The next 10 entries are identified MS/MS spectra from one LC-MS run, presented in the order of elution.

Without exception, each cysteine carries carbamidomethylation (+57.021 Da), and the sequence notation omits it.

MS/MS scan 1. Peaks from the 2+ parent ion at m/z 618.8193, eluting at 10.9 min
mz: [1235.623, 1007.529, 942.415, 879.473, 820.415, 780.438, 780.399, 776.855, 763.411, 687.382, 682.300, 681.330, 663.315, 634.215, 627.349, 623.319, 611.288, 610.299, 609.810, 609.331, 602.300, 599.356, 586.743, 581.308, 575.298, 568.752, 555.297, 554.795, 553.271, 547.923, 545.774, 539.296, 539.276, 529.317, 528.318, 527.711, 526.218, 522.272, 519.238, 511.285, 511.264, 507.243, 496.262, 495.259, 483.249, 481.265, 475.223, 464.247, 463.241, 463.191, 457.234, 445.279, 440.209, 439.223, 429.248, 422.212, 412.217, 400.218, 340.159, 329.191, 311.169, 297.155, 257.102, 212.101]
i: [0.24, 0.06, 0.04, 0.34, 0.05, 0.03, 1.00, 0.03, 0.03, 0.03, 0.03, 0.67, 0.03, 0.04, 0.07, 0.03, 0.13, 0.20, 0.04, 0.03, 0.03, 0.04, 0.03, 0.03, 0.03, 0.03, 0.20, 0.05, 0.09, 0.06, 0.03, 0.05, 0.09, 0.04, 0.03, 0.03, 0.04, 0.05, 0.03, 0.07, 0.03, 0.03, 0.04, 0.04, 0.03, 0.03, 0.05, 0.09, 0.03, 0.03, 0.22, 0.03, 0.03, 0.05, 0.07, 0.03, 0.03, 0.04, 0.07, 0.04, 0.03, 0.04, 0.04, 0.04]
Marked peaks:
780.399,y(7)
681.330,y(6)
879.473,y(8)
457.234,b(5)
610.299,y(5)
553.271,y(4)
539.276,b(6)-NH3
340.159,b(4)-H2O
627.349,b(7)
429.248,a(5)
1007.529,y(9)
554.795,y(10)^2+
439.223,b(5)-H2O
599.356,a(7)
212.101,b(3)-H2O
609.810,parent-H2O^2+
495.259,y(9)-H2O^2+
400.218,int(ATQV)
609.331,b(7)-H2O
663.315,y(6)-H2O
581.308,y(11)-H2O^2+
440.209,b(5)-NH3
Putative peptide: GATQVVAGTNYR 0.99
Explained intensity: 62%; Residues whose order the peaks leave open: G1-A2, T9-R12

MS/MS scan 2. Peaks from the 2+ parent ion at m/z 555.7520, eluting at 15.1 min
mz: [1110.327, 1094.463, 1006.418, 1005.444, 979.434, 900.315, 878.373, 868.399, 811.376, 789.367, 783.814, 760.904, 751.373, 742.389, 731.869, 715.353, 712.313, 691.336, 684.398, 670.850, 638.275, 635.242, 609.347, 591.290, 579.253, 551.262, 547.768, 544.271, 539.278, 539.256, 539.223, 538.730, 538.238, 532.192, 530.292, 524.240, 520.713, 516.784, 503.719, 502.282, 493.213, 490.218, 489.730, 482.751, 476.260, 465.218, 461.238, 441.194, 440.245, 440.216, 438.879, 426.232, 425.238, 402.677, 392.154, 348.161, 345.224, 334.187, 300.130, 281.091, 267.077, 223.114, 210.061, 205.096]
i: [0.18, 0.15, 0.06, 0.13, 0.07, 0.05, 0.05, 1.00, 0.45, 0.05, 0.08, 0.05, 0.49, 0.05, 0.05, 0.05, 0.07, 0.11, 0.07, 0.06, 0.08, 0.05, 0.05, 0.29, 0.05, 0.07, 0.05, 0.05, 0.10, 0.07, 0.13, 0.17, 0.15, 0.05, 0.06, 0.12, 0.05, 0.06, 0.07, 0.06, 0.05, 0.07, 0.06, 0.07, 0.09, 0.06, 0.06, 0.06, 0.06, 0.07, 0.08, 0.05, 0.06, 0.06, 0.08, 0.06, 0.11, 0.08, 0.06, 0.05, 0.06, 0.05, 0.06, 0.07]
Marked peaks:
868.399,y(8)
811.376,y(7)
591.290,y(5)
345.224,y(3)
476.260,y(4)
979.434,y(9)-NH3
490.218,y(9)-NH3^2+
489.730,y(9)-H2O^2+
300.130,b(3)
635.242,b(6)
Putative peptide: NQGGYDMLGR 0.99
Explained intensity: 34%; Residues whose order the peaks leave open: N1-Q2, G4-Y5, L8-R10

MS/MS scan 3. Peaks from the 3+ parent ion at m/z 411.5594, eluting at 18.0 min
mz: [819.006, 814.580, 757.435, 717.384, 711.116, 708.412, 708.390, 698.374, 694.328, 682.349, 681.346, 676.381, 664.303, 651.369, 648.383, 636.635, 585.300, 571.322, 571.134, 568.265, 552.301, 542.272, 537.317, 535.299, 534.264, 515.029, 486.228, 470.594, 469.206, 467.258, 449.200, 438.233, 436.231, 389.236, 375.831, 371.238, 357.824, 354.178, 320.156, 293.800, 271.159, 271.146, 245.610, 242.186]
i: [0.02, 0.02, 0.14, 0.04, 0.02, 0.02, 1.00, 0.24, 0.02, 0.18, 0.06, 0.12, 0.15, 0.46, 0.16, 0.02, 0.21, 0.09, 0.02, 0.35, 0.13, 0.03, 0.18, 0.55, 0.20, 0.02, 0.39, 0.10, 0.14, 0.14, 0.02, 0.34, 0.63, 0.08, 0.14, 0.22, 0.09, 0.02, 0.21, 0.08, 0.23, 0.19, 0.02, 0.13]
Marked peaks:
436.231,y(3)
535.299,y(4)
486.228,b(5)
585.300,b(6)
648.383,y(5)
469.206,b(5)-NH3
354.178,b(4)-NH3
Putative peptide: QGGKDVLVNFR 0.90
Explained intensity: 28%; Residues whose order the peaks leave open: Q1-D5, N9-R11

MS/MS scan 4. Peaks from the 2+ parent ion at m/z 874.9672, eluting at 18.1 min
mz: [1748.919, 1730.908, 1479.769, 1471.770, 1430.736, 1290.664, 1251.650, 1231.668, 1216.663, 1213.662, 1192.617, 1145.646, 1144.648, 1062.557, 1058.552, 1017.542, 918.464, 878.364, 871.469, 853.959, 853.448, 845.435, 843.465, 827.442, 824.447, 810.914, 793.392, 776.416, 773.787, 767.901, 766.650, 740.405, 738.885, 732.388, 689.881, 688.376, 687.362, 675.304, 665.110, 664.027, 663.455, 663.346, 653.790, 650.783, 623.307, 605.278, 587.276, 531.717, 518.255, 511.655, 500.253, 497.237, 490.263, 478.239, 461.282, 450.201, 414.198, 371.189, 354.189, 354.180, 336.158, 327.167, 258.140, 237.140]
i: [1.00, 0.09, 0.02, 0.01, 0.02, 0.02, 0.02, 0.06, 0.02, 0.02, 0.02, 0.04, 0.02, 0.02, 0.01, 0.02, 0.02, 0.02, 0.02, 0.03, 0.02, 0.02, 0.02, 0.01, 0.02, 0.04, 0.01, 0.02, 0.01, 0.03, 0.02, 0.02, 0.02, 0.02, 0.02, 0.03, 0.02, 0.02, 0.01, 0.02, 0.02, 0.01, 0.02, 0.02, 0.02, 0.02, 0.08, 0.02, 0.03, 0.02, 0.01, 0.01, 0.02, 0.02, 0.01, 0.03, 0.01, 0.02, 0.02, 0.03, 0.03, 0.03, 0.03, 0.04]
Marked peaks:
1748.919,parent
587.276,b(6)-H2O
1231.668,y(11)
258.140,y(2)-NH3
518.255,b(5)
687.362,y(6)
824.447,y(15)^2+
1213.662,y(11)-H2O
689.881,y(12)^2+
1144.648,y(10)
490.263,a(5)
740.405,y(13)^2+
1479.769,y(13)
843.465,y(7)
371.189,b(4)
1062.557,b(10)
793.392,b(15)-NH3^2+
500.253,b(5)-H2O
Putative peptide: TPATFSTSLRPEVSQK 0.90
Explained intensity: 58%; Residues whose order the peaks leave open: P2-A3, T7-L9, P11-K16

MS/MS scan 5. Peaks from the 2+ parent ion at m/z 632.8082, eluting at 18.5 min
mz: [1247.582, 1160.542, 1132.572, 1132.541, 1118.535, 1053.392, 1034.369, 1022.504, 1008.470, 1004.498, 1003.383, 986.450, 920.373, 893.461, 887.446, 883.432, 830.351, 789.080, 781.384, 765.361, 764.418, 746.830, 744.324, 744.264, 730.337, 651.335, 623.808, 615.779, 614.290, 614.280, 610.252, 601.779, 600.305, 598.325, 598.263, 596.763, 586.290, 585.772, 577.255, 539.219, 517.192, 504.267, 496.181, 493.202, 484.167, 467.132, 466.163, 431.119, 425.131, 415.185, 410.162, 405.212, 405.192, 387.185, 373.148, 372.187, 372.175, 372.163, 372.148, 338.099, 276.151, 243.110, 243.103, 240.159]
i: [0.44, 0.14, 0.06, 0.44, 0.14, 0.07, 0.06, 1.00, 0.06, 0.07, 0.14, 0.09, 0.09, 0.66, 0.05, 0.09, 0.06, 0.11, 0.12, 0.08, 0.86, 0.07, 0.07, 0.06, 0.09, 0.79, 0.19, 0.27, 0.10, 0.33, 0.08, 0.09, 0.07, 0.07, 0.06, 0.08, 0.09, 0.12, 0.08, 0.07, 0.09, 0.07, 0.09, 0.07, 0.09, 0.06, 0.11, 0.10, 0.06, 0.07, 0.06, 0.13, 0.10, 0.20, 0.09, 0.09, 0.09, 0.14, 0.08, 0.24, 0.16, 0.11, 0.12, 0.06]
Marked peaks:
1022.504,y(8)
764.418,y(6)
651.335,y(5)
893.461,y(7)
1132.541,y(9)-H2O
614.280,b(5)
387.185,y(3)-H2O
623.808,parent-H2O^2+
276.151,y(2)
243.110,b(2)
405.192,y(3)
372.175,int(EEL)
484.167,b(4)-NH3
372.148,b(3)
1004.498,y(8)-H2O
744.324,b(6)-NH3
504.267,y(4)
Putative peptide: NQEELFVEEK 0.99
Explained intensity: 53%; From protein: Uncharacterized protein LOC107830500 isoform X1 (LOC107830500, A0A1S4DJK2); Location: 2724-2733; Residues whose order the peaks leave open: N1-Q2, E9-K10

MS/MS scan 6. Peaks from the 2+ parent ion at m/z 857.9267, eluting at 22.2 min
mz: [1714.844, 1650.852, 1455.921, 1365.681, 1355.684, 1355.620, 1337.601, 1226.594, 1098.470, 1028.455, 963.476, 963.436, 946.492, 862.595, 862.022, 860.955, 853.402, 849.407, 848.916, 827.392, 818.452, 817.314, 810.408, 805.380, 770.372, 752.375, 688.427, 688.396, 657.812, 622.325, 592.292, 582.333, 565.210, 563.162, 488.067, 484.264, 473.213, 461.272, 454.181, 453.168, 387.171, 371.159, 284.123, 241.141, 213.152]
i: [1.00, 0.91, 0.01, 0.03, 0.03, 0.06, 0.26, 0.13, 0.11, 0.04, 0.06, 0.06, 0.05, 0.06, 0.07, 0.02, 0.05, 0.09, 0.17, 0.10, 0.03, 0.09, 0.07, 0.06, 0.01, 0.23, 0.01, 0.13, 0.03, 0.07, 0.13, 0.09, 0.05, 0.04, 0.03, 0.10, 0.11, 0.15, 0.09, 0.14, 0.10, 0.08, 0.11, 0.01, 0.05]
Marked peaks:
1714.844,parent
1337.601,y(11)-H2O
848.916,parent-H2O^2+
688.396,b(6)
1226.594,y(10)
1098.470,y(9)
849.407,parent-NH3^2+
622.325,y(5)
1355.620,y(11)
946.492,b(8)
Putative peptide: LVFEKAEEM(+15.99)AQTFR 0.90
Explained intensity: 39%; Residues whose order the peaks leave open: L1-F3, A10-R14

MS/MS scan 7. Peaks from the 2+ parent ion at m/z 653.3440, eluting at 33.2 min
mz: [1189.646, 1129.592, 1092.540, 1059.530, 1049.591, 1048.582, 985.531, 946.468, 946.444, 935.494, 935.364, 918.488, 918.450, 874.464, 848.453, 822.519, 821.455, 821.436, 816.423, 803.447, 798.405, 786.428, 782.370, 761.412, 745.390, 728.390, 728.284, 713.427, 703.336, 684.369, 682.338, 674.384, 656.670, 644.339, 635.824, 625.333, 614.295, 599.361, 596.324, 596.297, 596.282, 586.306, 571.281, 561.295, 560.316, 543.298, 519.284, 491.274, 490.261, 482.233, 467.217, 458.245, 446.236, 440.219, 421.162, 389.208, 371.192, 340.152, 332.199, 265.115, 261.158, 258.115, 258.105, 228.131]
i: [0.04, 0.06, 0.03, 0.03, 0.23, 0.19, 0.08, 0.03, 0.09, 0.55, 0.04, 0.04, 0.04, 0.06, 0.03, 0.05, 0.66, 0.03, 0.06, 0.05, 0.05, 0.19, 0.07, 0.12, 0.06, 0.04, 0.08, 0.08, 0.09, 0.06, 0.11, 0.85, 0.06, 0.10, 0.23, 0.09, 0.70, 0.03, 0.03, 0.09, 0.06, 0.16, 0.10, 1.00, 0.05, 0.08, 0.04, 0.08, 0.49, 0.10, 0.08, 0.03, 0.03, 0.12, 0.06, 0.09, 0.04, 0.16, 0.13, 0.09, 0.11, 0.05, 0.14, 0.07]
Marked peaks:
561.295,y(5)
674.384,y(6)
614.295,b(5)-H2O
821.455,y(7)
935.494,y(8)
490.261,y(4)
1049.591,y(9) 13C
1048.582,y(9)
258.105,b(2)
332.199,int(FLA)
261.158,int(FL)
644.339,parent-H2O^2+
389.208,y(3)
467.217,b(4)-H2O
543.298,y(5)-H2O
816.423,b(7)
745.390,b(6)
803.447,y(7)-H2O
798.405,b(7)-H2O
918.450,y(8)-NH3
371.192,b(3)
446.236,int(NFLA)
Putative peptide: EQLNFLATVDR 0.99
Explained intensity: 65%; Residues whose order the peaks leave open: E1-Q2, V9-R11

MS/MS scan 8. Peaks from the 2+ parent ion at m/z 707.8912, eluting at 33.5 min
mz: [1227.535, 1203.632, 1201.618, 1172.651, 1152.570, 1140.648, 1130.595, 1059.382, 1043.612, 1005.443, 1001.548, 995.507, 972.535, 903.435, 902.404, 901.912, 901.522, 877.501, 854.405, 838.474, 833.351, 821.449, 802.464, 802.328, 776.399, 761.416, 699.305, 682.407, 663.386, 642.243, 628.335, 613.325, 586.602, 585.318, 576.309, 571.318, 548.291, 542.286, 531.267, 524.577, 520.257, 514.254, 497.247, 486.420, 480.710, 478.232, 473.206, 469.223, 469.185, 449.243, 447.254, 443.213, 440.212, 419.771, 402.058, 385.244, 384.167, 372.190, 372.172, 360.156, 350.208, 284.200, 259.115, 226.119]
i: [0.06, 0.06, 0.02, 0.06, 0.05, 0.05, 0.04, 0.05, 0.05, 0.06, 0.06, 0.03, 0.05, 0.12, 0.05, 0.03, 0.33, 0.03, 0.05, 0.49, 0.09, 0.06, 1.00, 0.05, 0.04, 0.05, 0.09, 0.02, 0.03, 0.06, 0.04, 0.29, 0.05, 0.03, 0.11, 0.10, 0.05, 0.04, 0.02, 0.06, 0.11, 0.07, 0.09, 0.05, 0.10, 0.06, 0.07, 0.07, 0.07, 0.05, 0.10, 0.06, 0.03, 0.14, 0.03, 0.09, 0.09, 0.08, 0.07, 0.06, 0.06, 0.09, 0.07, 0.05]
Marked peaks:
802.464,y(7)
901.522,y(8)
613.325,b(6)
514.254,b(5)
372.172,b(3)
1172.651,y(11)
443.213,b(4)
1043.612,y(10)
Putative peptide: IEEAAVPLGFNVR 0.90
Explained intensity: 33%; Residues whose order the peaks leave open: I1-E2, P7-R13

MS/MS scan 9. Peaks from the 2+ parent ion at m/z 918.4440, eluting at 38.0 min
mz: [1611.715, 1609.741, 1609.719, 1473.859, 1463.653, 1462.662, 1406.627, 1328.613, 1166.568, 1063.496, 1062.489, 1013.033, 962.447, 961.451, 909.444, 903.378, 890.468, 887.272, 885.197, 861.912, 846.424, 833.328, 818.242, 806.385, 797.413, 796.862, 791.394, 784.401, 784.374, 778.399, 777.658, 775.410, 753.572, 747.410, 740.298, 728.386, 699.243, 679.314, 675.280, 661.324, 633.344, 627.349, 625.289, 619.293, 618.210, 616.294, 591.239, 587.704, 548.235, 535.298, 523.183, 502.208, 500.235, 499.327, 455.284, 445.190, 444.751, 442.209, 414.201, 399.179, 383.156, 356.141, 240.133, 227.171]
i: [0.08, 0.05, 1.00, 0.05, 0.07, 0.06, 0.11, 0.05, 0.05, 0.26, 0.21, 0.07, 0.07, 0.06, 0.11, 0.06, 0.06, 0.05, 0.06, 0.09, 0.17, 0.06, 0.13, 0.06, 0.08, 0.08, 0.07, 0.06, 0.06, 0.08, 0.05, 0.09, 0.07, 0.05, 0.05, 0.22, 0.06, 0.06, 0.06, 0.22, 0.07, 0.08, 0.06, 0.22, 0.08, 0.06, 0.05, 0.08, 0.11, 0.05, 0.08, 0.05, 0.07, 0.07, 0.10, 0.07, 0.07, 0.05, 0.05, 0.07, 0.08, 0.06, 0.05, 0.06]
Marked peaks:
1609.719,y(15)
1063.496,y(10) 13C
619.293,y(5)
661.324,b(6)
1062.489,y(10)
846.424,y(8)
909.444,parent-H2O^2+
861.912,y(16)^2+
796.862,y(15)-NH3^2+
1463.653,y(14) 13C
961.451,y(9)
1462.662,y(14)
227.171,b(2)
Putative peptide: IIFGDDITDGGIDDLEK 0.99
Explained intensity: 42%; Residues whose order the peaks leave open: G4-D6, G10-I12, D13-K17

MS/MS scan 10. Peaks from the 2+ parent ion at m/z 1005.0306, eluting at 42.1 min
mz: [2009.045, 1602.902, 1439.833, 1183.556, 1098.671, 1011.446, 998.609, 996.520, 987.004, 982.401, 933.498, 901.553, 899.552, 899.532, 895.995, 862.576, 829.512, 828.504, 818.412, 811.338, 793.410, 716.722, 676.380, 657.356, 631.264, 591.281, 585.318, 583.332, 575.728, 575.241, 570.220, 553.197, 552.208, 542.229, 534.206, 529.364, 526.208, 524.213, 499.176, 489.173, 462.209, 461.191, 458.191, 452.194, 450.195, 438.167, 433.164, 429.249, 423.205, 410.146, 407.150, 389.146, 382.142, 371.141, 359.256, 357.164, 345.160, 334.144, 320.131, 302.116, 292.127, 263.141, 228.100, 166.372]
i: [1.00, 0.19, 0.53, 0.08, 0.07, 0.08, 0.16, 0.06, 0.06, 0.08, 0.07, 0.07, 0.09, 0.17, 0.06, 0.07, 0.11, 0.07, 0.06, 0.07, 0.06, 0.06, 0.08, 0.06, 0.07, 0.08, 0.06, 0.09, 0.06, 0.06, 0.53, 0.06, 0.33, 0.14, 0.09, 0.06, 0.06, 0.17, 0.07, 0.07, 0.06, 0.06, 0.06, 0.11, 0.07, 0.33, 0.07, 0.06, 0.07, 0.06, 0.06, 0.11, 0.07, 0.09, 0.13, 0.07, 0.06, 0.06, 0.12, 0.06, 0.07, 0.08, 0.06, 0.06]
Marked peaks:
2009.045,parent
1439.833,y(15)
570.220,b(5)
552.208,b(5)-H2O
1602.902,y(16)
899.532,y(9)
998.609,y(10)
542.229,a(5)
320.131,b(3)
389.146,b(4)-H2O
583.332,int(PMAGLL)
1011.446,b(10)
292.127,a(3)
811.338,b(8)
828.504,y(8)
529.364,y(5)
996.520,parent-NH3^2+
302.116,b(3)-H2O
895.995,y(18)^2+
Putative peptide: M(+15.99)ATSYPSGTVVAPMAGLLVK 0.90
Explained intensity: 52%; Residues whose order the peaks leave open: M1-A2, P6-G8, T9-V10, P13-A15, G16-K20

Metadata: The sample was obtained from Nicotiana benthamiana. Experimental condition: material: leaf; treatment: TurboID-EYFP-p14 (bait); extract: streptavidin enrichment of biotinylated proteins; dose: 200 µM biotin; time: 40 h post-infiltration plus 6 h biotin; method: timsTOF Pro 2, DDA. Cleaved with trypsin.